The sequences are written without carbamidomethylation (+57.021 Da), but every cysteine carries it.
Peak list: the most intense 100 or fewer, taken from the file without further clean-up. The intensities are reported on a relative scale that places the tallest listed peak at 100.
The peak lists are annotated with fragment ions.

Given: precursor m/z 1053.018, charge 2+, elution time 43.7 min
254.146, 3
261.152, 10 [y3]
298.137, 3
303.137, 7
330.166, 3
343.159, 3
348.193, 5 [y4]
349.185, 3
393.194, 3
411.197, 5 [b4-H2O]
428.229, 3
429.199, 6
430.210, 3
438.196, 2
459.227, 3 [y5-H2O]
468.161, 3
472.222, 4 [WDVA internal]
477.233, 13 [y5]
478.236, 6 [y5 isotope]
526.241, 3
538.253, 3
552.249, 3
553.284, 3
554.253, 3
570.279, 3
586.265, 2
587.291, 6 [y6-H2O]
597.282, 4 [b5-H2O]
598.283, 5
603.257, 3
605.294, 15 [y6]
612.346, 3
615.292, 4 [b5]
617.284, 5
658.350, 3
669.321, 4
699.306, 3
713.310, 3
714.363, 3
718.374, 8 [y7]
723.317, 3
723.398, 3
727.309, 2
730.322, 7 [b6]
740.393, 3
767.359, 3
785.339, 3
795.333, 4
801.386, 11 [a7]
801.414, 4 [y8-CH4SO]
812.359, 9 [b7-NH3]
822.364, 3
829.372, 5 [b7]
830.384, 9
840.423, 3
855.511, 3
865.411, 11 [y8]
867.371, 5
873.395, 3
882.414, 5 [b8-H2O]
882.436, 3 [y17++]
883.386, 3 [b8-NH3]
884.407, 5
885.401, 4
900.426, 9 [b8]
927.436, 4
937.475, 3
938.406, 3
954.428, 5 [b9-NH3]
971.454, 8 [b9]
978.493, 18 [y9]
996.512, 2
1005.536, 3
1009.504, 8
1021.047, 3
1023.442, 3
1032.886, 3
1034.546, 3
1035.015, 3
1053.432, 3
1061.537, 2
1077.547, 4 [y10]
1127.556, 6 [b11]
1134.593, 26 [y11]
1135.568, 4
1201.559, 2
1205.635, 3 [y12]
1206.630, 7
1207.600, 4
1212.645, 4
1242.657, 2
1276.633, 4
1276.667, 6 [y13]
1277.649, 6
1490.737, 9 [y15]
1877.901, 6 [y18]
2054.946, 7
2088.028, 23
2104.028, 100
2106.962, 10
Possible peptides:
- NLNSWDVAAGVLM[Oxidation]IQESGGK: near certain, 99%
Molecular formula: C90H145N25O31S
Intensity explained: 39%
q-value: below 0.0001
From protein: Inositol-1-monophosphatase (suhB, Q9A3D5)
Location: 202-221
Residues the ladder does not order: N1-L2, S4-W5, G18-K20

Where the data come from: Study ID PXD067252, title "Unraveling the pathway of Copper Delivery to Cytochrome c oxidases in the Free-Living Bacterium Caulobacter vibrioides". The sample is from Caulobacter vibrioides NA1000. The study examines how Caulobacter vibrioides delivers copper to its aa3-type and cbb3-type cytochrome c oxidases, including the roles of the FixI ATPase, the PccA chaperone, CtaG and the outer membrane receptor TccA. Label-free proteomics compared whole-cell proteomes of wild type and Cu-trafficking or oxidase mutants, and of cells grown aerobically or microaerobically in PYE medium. Recorded for this sample: strain: NA1000; material: whole cells. Enzyme: trypsin. The mass spectrometer used for acquisition was timsTOF Pro.